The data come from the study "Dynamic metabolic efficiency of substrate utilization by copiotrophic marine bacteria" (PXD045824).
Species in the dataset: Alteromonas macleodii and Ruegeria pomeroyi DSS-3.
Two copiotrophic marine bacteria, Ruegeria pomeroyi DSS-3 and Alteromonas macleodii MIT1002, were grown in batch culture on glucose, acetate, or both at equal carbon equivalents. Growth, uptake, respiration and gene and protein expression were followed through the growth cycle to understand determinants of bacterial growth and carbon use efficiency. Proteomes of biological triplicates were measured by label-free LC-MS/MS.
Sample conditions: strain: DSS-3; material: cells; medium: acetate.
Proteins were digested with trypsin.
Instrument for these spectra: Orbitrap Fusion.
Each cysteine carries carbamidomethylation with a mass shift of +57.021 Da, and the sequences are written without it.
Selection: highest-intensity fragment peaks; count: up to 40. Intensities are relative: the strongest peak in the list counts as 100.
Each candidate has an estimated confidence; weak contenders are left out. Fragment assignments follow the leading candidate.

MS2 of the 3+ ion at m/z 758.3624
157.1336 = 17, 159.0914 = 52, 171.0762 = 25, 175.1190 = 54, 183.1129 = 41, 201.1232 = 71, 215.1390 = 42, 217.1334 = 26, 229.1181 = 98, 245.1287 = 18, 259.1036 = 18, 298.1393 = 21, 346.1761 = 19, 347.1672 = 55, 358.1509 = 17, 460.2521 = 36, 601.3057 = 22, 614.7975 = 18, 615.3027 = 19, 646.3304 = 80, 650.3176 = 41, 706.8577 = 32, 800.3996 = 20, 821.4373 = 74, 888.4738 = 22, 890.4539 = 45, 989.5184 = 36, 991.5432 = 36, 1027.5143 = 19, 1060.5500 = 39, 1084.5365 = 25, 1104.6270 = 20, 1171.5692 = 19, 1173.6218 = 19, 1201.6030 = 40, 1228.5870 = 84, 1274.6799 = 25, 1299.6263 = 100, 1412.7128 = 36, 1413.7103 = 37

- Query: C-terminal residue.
  It is arginine (R).

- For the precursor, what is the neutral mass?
  The expression (m/z − 1.00728) × 3 evaluates to 2272.065 Da.

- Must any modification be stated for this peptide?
  No reportable modification.

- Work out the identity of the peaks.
  159.0914 (imm W) | 175.1190 (y_1) | 201.1232 (a_2) | 229.1181 (b_2) | 259.1036 (internal SGN) | 298.1393 (b_3-H2O) | 347.1672 (y_3) | 358.1509 (internal GNW) | 460.2521 (y_4) | 614.7975 (y_11++) | 615.3027 (y_11++ isotope) | 646.3304 (y_5) | 650.3176 (y_12++) | 706.8577 (y_13++) | 890.4539 (y_7) | 1027.5143 (y_8) | 1084.5365 (y_9) | 1171.5692 (y_10) | 1228.5870 (y_11) | 1299.6263 (y_12) | 1412.7128 (y_13) | 1413.7103 (y_13 isotope)

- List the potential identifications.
  #1 LDSTSGNWLAGSGHMIWIGDR - secure, 99%